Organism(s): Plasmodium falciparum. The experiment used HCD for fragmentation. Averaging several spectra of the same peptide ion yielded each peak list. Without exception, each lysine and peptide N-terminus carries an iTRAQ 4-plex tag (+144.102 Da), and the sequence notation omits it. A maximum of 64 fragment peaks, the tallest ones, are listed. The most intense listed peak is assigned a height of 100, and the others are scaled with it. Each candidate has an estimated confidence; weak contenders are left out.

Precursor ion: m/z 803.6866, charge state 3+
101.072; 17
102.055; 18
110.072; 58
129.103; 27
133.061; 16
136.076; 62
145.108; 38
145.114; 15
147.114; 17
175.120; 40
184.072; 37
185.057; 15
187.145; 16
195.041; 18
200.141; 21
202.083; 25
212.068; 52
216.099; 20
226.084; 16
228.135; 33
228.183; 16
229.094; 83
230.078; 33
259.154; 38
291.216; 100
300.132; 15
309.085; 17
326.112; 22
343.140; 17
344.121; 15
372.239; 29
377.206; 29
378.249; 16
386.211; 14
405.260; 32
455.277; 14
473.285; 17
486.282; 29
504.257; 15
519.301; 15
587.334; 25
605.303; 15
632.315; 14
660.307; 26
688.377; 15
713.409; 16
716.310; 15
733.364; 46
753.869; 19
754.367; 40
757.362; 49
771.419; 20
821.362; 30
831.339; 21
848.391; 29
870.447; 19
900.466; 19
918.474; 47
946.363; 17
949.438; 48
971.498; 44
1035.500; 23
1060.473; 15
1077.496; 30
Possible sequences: {"GGDNNNDDSNNITIGNNDVM[Oxidation]R": "probable"}
Mods: oxidation on M20 | Molecular formula: C89[13C]3H149N32[15N]O41S | Intensity explained: 19% | Bonds covered: 7 of 20 | Order taken from the database: G1-G2, D3-N6, S9-I12, T13-I14, G15-M20
Matched peaks:
whole tag	145.11
y1	175.12
b2	259.15
b6	716.31
y7-CH4SO	757.36
y7	821.36
b7	831.34
y8-CH4SO	870.45
b8	946.36
y9-CH4SO	971.50
y9	1035.50